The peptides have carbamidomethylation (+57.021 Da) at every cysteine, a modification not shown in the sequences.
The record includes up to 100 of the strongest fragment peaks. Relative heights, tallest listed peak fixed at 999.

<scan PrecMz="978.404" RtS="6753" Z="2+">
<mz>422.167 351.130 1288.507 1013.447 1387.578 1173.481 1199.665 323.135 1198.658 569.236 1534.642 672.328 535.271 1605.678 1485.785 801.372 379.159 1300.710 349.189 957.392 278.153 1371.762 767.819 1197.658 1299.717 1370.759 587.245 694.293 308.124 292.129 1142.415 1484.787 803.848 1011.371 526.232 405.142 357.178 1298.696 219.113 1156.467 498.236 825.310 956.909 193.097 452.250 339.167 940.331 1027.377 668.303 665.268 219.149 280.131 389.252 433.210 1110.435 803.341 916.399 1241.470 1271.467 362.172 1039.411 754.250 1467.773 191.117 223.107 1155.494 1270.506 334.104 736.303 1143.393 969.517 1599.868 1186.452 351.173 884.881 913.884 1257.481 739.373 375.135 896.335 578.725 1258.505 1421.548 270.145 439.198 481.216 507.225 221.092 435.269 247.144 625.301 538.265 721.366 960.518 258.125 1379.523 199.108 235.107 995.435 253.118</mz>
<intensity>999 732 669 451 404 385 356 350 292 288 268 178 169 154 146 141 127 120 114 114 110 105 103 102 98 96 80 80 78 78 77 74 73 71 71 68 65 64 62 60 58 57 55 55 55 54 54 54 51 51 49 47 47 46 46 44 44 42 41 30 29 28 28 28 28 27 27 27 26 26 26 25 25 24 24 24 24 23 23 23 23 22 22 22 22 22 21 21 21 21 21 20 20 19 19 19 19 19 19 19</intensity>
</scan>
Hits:
1. [Carbamyl]-SGYAFVDCPDEHWAMK	99%
Elemental formula: C86H118N22O27S2 | Monoisotopic mass: 1954.7978 Da | Bond coverage: 13 of 15 | Stretches of unproven order: S1-G2, M15-K16
Annotated peaks: 278.153: y(2), 349.189: y(3), 535.271: y(4), 672.328: y(5), 801.372: y(6), 916.399: y(7), 1013.447: y(8), 507.225: y(8)^2, 1173.481: y(9), 587.245: y(9)^2, 1288.507: y(10), 1387.578: y(11), 694.293: y(11)^2, 1534.642: y(12), 767.819: y(12)^2, 1605.678: y(13), 803.341: y(13)^2, 884.881: y(14)^2, 351.130: b(3), 422.167: b(4), 569.236: b(5), 668.303: b(6), 1421.548: b(12), 995.435: y(8)-18, 1156.467: y(9)-17, 578.725: y(9)-17^2, 1270.506: y(10)-18, 1271.467: y(10)-17, 323.135: a(3), 191.117: int. AF-28, 193.097: int. GY-28, 219.113: int. AF, 219.149: int. FV-28, 221.092: int. GY, 235.107: int. YA, 247.144: int. FV, 258.125: int. WA, 292.129: int. GYA, 362.172: int. FVD, 375.135: int. VDC, 433.210: int. AFVD, 439.198: int. GYAF, 665.268: int. PDEHW, 736.303: int. PDEHWA, 803.848: y(13)^2 M+1

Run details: Material from Homo sapiens was analysed. Peptides were generated by digestion with trypsin. Ions fragmented via HCD.